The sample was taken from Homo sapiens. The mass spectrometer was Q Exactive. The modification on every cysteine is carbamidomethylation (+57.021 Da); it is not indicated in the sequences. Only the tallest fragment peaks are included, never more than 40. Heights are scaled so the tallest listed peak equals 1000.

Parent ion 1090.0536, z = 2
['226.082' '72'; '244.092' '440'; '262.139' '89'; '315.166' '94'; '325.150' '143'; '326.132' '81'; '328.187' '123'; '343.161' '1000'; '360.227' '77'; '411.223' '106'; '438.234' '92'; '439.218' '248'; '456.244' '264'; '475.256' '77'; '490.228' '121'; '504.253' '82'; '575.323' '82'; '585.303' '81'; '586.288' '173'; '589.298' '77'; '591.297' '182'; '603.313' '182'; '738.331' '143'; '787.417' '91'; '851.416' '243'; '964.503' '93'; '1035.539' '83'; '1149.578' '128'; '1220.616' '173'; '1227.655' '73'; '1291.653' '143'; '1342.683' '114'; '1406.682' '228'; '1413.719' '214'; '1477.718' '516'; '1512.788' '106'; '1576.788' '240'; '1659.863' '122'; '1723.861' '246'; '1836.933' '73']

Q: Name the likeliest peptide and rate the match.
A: QDVIFVADAANAILM[Oxidation]SLEDK
P(correct): 0.99

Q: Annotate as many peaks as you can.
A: 343.161 -> b3 | 1477.718 -> y14 | 244.092 -> b2 | 456.244 -> b4 | 439.218 -> b4-17 | 1723.861 -> y16 | 851.416 -> y7 | 1576.788 -> y15 | 1406.682 -> y13 | 1413.719 -> y14-64 | 603.313 -> b5 | 591.297 -> y5 | 1220.616 -> y11 | 586.288 -> b5-17 | 738.331 -> y6 | 1291.653 -> y12 | 325.150 -> b3-18 | 1149.578 -> y10 | 328.187 -> internal DVI | 1659.863 -> y16-64 | 1342.683 -> y13-64 | 1512.788 -> y15-64 | 315.166 -> a3 | 964.503 -> y8 | 438.234 -> b4-18 | 787.417 -> y7-64 | 262.139 -> y2 | 1035.539 -> y9 | 575.323 -> a5 | 326.132 -> b3-17 | 585.303 -> b5-18 | 475.256 -> internal DVIF | 360.227 -> internal VIF | 1227.655 -> y12-64 | 1836.933 -> y17 | 226.082 -> b2-18

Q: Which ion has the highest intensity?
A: m/z: 343.161 | Ion: b3 | Description: the first 3 residues (QDV), charge 1+

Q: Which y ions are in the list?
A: y2, y5, y6, y7, y8, y9, y10, y11, y12, y13, y14, y15, y16 and y17.

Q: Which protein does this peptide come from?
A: HEAT repeat-containing protein 6 (HEATR6, Q6AI08), residues 849 to 868.

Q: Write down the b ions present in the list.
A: b2, b3, b4 and b5.